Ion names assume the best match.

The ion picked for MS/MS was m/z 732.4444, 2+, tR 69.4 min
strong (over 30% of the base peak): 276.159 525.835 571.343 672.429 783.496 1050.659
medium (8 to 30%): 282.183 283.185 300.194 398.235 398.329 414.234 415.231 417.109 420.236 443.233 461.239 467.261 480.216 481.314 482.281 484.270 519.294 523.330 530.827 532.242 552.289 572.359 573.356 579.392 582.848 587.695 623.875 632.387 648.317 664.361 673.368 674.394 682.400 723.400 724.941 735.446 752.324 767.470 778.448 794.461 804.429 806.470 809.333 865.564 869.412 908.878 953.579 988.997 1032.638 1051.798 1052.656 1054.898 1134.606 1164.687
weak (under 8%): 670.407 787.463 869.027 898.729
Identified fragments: 571.343 [y5], 670.407 [y6 +V], 783.496 [y7 +L], 1050.659 [y10 +PGL], 525.835 [y10(2+)], 1164.687 [y11 +N], 582.848 [y11(2+)], 632.387 [y12(2+) +V], 300.194 [b3 +VTV], 414.234 [b4 +N], 1032.638 [y10-H2O], 623.875 [y12-NH3(2+)], 674.394 [y13-NH3(2+)], 282.183 [b3-H2O], 664.361 [b7-NH3]
Ranked matches: {"VTVNPGLLVPLDVK": 0.90}
Modifications: none; Elemental formula: C68H118N16O19; Calculated mass: 1462.8759 Da; Matched intensity: 39%; Bond coverage: 6 of 13

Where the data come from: For digestion, trypsin was used. The data come from Q Exactive.